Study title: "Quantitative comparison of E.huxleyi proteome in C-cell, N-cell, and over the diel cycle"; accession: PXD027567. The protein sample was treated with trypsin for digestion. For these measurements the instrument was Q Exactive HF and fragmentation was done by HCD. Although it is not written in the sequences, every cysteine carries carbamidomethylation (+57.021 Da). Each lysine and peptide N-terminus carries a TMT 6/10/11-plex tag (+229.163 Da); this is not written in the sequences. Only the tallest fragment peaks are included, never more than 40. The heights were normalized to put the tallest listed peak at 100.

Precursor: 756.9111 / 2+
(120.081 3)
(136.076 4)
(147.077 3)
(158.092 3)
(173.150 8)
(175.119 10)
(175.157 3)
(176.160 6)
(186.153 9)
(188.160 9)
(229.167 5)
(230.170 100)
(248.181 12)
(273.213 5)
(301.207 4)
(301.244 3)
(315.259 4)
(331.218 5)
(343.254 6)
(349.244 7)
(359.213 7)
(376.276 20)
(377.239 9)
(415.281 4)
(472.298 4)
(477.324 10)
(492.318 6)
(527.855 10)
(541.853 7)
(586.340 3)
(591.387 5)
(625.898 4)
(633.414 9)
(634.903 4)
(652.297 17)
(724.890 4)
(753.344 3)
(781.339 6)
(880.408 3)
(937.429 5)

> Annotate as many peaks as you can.
mz,ion
376.276,y1
477.324,y2
633.414,y4
377.239,b1
652.297,b3
781.339,b4
880.408,b5
937.429,b6
349.244,a1
753.344,a4
120.081,imm F
230.170,tag ion

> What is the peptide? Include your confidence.
* FCDEVGVTK - 0.99

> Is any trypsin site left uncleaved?
Missed cleavages: none.

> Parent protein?
glutamine--tRNA ligase (EHUX00137_LOCUS23424, A0A7S3WIS3), residues 465 to 473; the same sequence is also encoded elsewhere (other genes: 1).